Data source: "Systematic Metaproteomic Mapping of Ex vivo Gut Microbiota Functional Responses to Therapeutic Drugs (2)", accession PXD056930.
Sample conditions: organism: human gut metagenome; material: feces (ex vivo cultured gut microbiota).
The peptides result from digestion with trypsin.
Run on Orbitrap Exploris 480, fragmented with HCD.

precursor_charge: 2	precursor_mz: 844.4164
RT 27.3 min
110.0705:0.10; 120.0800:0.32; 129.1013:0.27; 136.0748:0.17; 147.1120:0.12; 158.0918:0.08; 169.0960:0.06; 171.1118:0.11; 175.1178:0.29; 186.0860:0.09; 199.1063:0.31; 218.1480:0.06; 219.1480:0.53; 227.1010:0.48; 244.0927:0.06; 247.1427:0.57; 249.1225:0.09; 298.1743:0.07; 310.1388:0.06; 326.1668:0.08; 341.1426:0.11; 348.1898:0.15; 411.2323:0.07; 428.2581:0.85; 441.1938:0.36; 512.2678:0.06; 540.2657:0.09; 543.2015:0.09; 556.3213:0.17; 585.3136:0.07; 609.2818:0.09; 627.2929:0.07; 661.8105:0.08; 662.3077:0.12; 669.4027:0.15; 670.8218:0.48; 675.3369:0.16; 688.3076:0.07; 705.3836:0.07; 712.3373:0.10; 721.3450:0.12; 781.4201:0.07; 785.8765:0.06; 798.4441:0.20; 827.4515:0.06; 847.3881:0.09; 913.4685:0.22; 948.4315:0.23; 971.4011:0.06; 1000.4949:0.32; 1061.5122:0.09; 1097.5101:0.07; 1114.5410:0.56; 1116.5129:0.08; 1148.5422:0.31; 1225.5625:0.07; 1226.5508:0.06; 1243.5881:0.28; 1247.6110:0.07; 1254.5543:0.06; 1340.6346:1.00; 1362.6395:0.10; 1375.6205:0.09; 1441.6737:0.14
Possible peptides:
1) VFTPENSDELQPGVR	99%
Formula: C73H114N20O26 | Calculated monoisotopic mass: 1686.8213 Da | Precursor mass error: -1.8 ppm | Measured neutral mass: 1686.818 Da
Ion assignments:
  175.1178 y1
  428.2581 y4
  556.3213 y5
  669.4027 y6
  798.4441 y7
  913.4685 y8
  1000.4949 y9
  1114.5410 y10
  1243.5881 y11
  1340.6346 y12
  670.8218 y12²⁺
  1441.6737 y13
  721.3450 y13²⁺
  247.1427 b2
  348.1898 b3
  158.0918 y1-NH3
  411.2323 y4-NH3
  781.4201 y7-NH3
  1097.5101 y10-NH3
  1225.5625 y11-H2O
  1226.5508 y11-NH3
  661.8105 y12-H2O²⁺
  662.3077 y12-NH3²⁺
  712.3373 y13-H2O²⁺
  785.8765 y14-H2O²⁺
  219.1480 a2
  171.1118 int. TP-CO
  199.1063 int. TP
  227.1010 int. PE
  244.0927 int. EN
  249.1225 int. FT
  341.1426 int. PEN
  543.2015 int. PENSD
  120.0800 F immonium